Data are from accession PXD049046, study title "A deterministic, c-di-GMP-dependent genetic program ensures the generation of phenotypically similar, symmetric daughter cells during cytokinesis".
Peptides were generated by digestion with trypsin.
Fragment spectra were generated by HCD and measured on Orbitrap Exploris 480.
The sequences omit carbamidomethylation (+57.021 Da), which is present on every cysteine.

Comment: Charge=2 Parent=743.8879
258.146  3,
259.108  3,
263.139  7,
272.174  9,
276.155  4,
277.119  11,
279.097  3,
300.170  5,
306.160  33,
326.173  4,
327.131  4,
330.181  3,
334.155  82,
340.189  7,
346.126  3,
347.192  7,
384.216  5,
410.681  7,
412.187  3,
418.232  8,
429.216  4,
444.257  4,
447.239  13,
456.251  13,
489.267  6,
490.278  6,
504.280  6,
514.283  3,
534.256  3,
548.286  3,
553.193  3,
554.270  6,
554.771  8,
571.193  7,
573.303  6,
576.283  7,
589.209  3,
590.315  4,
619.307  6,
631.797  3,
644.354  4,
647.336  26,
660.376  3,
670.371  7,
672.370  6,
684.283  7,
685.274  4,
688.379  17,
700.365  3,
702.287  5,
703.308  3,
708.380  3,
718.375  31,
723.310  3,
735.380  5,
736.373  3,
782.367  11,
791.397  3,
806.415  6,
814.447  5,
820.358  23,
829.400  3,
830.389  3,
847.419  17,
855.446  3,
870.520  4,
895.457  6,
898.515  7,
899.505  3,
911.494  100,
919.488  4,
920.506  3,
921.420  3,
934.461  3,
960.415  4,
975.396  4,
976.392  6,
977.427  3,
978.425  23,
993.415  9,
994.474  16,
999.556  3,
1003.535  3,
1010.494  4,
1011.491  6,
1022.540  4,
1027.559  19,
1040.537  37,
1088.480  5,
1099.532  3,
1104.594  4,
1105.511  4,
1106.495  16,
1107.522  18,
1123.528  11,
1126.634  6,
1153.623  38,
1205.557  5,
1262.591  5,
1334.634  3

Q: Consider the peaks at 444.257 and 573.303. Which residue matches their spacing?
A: That is a gap of 129.046, so it matches glutamate (E) (residue mass 129.043).

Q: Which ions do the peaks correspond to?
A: 272.174 y2 | 444.257 y4 | 573.303 y5 | 672.370 y6 | 814.447 y8 | 911.494 y9 | 456.251 y9(2+) | 1040.537 y10 | 1153.623 y11 | 334.155 b2 | 447.239 b3 | 576.283 b4 | 306.160 a2 | 548.286 a4 | 735.380 precursor-17(2+) | 340.189 internal IEP | 429.216 internal WIE

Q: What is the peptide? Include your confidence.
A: FWIEPAAVETAPR
Conf.: very strong
Probably mixed in: ENTEDIYAGIEFEAGTAAAEK [z=3] - 276.155 y2 | 347.192 y3 | 418.232 y4 | 489.267 y5 | 589.209 b5 | 590.315 y6 | 647.336 y7 | 718.375 y8 | 847.419 y9 | 993.415 b9 | 1106.495 b10 | 1123.528 y11